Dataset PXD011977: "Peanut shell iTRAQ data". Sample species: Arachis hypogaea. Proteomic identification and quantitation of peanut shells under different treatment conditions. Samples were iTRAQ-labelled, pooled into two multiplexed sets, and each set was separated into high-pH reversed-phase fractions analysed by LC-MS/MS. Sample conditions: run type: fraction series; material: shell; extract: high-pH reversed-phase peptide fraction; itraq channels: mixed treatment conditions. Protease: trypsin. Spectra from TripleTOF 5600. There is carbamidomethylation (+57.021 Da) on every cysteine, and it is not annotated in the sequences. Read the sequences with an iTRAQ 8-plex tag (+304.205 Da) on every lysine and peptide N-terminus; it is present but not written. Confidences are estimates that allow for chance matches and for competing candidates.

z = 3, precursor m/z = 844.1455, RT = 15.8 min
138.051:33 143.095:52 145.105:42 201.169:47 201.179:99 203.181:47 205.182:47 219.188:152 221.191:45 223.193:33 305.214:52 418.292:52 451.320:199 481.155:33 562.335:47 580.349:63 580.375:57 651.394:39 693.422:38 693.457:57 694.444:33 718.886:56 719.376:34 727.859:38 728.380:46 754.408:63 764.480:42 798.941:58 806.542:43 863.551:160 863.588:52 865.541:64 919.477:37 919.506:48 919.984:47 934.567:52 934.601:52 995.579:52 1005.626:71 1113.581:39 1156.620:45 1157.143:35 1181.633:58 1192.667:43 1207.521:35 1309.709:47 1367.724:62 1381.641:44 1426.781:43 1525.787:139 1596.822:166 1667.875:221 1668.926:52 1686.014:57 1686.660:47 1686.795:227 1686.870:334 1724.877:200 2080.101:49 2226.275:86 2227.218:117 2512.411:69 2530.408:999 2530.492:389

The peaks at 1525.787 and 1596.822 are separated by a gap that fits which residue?
Gap: 71.035 | Match: alanine (A) | Residue mass: 71.037

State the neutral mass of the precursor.
2529.415 Da; that is (m/z − 1.00728) times 3.

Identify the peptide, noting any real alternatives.
KEEGEEGSAAAGLLEK, probability 0.99

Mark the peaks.
mz,ion
451.320,y1
693.457,y3
806.542,y4
863.551,y5
934.601,y6
1005.626,y7
995.579,b3
1367.724,b7
1525.787,b9
1596.822,b10
1667.875,b11
1724.877,b12
919.477,b13^2
2080.101,b15
718.886,b8-H2O^2
719.376,b8-NH3^2
754.408,b9-H2O^2
2530.408,prec
305.214,tag ion
919.984,b13^2 M+1

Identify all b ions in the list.
b3, b7, b9, b10, b11, b12, b13 and b15.

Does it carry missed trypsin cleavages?
1 altogether: after K1.

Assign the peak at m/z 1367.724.
The peak at m/z 1367.724 is assigned to b7, which represents the first 7 residues (KEEGEEG), charge 1+.

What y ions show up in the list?
y1, y3, y4, y5, y6 and y7.